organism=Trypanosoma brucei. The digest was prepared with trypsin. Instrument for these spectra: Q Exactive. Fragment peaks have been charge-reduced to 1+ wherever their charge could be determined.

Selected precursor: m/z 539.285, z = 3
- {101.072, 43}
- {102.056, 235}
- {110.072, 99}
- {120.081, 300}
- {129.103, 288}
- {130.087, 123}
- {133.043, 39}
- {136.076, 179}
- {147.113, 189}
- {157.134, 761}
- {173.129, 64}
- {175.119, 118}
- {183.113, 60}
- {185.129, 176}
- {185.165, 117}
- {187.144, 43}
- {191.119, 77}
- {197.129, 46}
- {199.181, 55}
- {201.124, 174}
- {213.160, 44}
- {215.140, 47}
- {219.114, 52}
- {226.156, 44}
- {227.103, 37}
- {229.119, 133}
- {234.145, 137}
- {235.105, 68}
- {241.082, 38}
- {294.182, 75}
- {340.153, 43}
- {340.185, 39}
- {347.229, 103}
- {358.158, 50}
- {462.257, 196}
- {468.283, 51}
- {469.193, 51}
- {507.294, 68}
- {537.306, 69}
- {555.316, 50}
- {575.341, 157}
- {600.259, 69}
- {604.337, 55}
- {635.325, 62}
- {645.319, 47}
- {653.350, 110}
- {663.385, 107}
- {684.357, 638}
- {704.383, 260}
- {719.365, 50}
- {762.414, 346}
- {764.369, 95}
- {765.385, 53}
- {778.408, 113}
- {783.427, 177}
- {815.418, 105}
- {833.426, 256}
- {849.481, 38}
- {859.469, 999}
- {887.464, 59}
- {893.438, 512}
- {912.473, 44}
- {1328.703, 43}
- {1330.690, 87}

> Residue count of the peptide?
Residue count: 14.

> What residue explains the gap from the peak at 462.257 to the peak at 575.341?
Observed 113.084, residue mass 113.084, matched to leucine or isoleucine (L/I).

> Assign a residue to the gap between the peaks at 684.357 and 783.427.
Gap 99.070: valine (V), residue mass 99.068.

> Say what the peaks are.
147.113 = y1; 234.145 = y2; 347.229 = y3; 462.257 = y4; 575.341 = y5; 704.383 = y6; 833.426 = y7; 226.156 = b2; 468.283 = b4; 555.316 = b5; 684.357 = b6; 783.427 = b7; 912.473 = b8; 129.103 = y1-H2O; 130.087 = y1-NH3; 815.418 = y7-H2O; 537.306 = b5-H2O; 340.185 = int. PEL; 102.056 = immonium E

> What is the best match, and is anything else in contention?
KPELSEVEEIDLSK (confidence 99%)

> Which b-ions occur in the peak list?
b2, b4, b5, b6, b7 and b8.

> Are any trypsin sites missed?
No missed cleavages.

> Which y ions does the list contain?
y1, y2, y3, y4, y5, y6 and y7.

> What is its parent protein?
Protein kinase A regulatory subunit (Tb11.02.2210, Q385V6), residues 34 to 47.